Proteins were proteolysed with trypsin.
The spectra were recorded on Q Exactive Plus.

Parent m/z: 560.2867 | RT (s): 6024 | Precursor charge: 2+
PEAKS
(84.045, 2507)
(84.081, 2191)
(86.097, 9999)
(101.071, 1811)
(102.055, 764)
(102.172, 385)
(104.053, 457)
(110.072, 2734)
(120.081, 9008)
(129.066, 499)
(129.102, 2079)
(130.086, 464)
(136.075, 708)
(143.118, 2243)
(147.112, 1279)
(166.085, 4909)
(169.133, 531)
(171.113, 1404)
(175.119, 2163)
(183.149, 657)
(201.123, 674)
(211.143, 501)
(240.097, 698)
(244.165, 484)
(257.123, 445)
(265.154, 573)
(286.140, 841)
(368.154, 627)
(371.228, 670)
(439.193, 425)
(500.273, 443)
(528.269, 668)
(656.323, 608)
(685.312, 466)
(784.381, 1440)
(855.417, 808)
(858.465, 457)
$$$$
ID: VADIEQQAVF [very high]
Modifications: none; Formula: C50H78N12O17; Theoretical neutral mass: 1118.5608 Da; Error: -1.7 ppm; Intensity explained: 67%; Bond coverage: 7 of 9; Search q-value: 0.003; Order taken from the database: V1-A2, I4-E5
Interpreted peaks:
* 86.097 = imm(L/I)
* 120.081 = imm(F)
* 166.085 = y1
* 84.045 = imm(E-H2O)
* 143.118 = a2
* 101.071 = imm(Q)
* 784.381 = b7
* 171.113 = b2
* 286.140 = b3
* 855.417 = b8
* 102.055 = imm(E)
* 528.269 = b5
* 656.323 = b6
* 265.154 = y2
* 257.123 = int. QQ
* 500.273 = a5